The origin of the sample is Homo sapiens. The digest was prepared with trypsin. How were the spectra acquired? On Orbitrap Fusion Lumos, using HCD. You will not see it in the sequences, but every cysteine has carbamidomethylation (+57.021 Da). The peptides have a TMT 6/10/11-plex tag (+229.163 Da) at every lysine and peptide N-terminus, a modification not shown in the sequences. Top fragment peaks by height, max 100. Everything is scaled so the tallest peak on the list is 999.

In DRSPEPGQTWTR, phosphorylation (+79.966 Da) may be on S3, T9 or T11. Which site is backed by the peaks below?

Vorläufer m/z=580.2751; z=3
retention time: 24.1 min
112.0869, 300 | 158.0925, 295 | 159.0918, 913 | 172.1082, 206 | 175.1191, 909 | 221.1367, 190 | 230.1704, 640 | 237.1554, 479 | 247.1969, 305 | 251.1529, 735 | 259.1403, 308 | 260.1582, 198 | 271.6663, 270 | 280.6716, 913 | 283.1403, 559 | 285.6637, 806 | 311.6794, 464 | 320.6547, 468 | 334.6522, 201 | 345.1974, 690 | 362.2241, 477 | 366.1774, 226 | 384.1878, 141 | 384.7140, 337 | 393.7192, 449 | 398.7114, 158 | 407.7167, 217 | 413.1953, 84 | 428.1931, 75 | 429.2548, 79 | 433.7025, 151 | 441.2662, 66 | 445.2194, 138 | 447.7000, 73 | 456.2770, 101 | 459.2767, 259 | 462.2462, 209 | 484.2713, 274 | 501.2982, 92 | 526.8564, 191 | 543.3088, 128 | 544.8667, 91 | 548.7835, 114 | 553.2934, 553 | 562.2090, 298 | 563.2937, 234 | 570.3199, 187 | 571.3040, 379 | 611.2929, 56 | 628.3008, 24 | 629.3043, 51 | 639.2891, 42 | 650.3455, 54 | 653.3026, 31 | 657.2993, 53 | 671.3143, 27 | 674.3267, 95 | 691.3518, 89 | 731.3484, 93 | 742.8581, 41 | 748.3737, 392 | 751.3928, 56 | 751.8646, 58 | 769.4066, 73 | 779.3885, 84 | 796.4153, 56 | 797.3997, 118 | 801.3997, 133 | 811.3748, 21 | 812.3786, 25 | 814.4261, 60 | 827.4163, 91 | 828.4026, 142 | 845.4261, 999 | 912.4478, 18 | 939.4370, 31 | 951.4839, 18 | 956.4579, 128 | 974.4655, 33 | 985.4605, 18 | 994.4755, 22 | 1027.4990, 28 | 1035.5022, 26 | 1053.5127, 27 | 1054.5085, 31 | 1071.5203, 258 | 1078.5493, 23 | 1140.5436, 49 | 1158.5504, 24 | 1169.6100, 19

The modification is on S3: DRS(ph)PEPGQTWTR. Take y6 at 748.3737, y7 at 845.4261 and y9 at 1071.5203: this evidence fits S3 and not T9. The ion evidence from y6 at 748.3737, y7 at 845.4261 and y9 at 1071.5203 matches a modified S3 and not a modification on T11.

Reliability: almost certain, 99%
Peak identities: 845.4261 = y7, 159.0918 = imm W, 175.1191 = y1, 285.6637 = b3-H3PO4++, 251.1529 = b2++, 345.1974 = b1, 230.1704 = cleaved tag, 283.1403 = int(PGQ), 748.3737 = y6, 259.1403 = y2-NH3, 112.0869 = imm R-NH3, 158.0925 = y1-NH3, 484.2713 = b2-NH3, 1071.5203 = y9, 563.2937 = y4, 366.1774 = y6-NH3++, 462.2462 = y3, 334.6522 = b3++, 570.3199 = b3-H3PO4, 398.7114 = b5-H3PO4++, 828.4026 = y7-NH3, 384.1878 = int(PGQT), 445.2194 = y3-NH3, 956.4579 = y8-H2O, 674.3267 = y5-NH3, 731.3484 = y6-NH3, 501.2982 = b2, 827.4163 = y7-H2O, 691.3518 = y5, 447.7000 = b5++, 796.4153 = b5-H3PO4, 1140.5436 = y10-H3PO4, 639.2891 = b9++, 974.4655 = y8, 1054.5085 = y9-H2O isotope, 671.3143 = int(PGQTWT), 1053.5127 = y9-H2O, 1078.5493 = b8-H3PO4